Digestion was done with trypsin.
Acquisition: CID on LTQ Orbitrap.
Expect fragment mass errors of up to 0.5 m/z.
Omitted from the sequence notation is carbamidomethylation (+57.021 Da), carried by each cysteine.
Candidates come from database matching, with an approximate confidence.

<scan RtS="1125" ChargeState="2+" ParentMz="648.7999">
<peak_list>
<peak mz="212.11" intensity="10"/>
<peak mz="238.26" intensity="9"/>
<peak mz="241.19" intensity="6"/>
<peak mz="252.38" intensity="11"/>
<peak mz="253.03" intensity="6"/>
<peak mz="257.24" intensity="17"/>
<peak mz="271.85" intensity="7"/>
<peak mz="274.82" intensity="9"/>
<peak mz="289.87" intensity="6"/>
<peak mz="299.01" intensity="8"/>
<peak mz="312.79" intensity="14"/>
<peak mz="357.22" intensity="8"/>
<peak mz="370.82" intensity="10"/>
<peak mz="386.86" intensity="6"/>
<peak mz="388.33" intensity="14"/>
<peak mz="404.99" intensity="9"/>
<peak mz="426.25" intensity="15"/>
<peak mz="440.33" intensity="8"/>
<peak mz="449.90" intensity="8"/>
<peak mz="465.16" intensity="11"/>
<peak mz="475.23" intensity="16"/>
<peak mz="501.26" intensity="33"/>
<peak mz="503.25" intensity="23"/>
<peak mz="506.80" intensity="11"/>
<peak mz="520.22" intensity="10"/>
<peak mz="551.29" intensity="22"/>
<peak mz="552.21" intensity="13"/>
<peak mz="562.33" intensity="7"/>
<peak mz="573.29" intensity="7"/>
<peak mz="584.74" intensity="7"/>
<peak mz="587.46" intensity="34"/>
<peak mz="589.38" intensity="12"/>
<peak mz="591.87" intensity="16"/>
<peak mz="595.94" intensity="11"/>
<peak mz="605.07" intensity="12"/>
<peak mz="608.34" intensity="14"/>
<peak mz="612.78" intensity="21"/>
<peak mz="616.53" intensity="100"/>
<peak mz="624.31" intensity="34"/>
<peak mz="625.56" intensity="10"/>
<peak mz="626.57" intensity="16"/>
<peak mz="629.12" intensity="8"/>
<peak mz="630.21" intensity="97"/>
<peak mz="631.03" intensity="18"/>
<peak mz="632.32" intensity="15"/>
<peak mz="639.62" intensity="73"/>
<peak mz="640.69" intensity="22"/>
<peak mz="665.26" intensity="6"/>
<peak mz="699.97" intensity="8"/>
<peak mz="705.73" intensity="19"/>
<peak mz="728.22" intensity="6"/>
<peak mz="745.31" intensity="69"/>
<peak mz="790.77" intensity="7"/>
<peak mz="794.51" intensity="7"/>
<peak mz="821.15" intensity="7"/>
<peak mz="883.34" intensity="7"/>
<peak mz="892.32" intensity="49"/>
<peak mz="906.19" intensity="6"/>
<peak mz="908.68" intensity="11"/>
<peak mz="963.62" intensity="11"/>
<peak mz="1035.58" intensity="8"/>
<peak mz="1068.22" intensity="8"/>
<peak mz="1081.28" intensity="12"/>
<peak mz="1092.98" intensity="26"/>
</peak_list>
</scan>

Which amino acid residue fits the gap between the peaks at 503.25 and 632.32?
Between the peaks lies a gap of 129.07, matching glutamate (E), for which the residue mass is 129.04.

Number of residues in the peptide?
Residues: 12.

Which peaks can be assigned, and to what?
{"503.25": "y5", "632.32": "y6 +E", "745.31": "y7 +I", "892.32": "y8 +F", "404.99": "b4", "552.21": "b5 +F", "665.26": "b6 +I", "639.62": "p-H2O²⁺"}

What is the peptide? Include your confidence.
M(ox)ADAFIEGNQGK
Confidence: 0.99
Competing matches: none close

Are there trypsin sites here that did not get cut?
No, none.

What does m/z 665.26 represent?
What appears at m/z 665.26 is b6, namely the first 6 residues (MADAFI), charge 1+.